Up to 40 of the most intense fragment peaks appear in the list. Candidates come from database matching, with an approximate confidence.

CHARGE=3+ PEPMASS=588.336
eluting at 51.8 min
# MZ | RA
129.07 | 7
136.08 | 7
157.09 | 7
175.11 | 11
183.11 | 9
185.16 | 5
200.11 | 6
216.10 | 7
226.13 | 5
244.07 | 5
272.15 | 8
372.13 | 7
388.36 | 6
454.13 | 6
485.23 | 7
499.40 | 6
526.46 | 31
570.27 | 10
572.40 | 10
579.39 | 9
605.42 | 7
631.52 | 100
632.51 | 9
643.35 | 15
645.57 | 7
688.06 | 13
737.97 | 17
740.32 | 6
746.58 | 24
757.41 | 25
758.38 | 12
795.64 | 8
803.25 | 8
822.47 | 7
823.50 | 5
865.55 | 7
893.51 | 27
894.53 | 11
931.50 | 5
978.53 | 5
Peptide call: SALPRPSLAINGSNLPR (99%)
Modified residues: none | Formula: C76H131N25O23 | Calculated mass: 1761.9850 Da | Intensity explained: 35% | Backbone bonds with an ion: 7 of 16 | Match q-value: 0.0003 | Measured neutral mass: 1761.986 Da
Assignments: y1-H2O = 157.09; y1 = 175.11; a3 = 244.07; y4 = 499.40; b6-NH3 = 605.42; y6 = 643.35; y7-NH3 = 740.32; y14^2+ or b15^2+ = 746.58; y7 = 757.41; y7 M+1 = 758.38; y15^2+ = 803.25; b8 = 822.47; b9 = 893.51; b9 M+1 = 894.53

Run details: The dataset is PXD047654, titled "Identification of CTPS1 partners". Species: Homo sapiens. Recorded for this sample: strain: HEK293T; material: cells; extract: GFP-Trap immunoprecipitate, on-bead tryptic digest. Digest: trypsin. The spectra come from Orbitrap Fusion, and fragmentation was by HCD. Low-resolution MS/MS; allow 0.5 m/z on fragment masses.